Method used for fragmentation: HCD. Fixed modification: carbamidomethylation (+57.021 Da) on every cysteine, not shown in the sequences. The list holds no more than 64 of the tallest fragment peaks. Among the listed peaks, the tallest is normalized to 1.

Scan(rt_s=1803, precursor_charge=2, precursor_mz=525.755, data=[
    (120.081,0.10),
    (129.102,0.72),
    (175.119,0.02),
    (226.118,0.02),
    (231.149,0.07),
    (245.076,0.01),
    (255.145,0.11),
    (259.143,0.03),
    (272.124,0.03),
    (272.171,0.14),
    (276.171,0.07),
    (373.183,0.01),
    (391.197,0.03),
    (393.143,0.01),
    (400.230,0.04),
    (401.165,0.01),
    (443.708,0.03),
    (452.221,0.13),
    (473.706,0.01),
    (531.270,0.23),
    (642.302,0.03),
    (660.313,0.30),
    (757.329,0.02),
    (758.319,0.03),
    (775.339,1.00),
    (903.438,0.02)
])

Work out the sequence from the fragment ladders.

The precursor has m/z 525.755 and charge 2+, which gives a neutral mass of 1049.495 Da.

Reading from the C-terminal end, the y series starts at water plus a proton (19.018):
y1 175.119: +156.101 = R
y2 272.171: +97.052 = P
y3 400.230: +128.059 = Q
y4 531.270: +131.040 = M
y5 660.313: +129.043 = E
y6 775.339: +115.026 = D
y7 903.438: +128.099 = K
Mass difference, last y ion to MH+: 147.06 = F

For the b series, read from the N-terminus and start from a proton (1.007):
b2 276.171: +275.164 = a gap (could be F + K, in either order)
b3 391.197: +115.026 = D

Answer: the peptide is FKDEMQPR, with calculated mass 1049.496 Da.

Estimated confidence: very strong
Peak identities: F immonium 120.081 | y1 175.119 | int(QP) 226.118 | int(DE) 245.076 | y2-NH3 255.145 | b2-NH3 259.143 | y2 272.171 | b2 276.171 | b3-H2O 373.183 | b3 391.197 | y3 400.230 | y7-NH3++ 443.708 | y7++ 452.221 | y4 531.270 | y5-H2O 642.302 | y5 660.313 | y6-H2O 757.329 | y6-NH3 758.319 | y6 775.339 | y7 903.438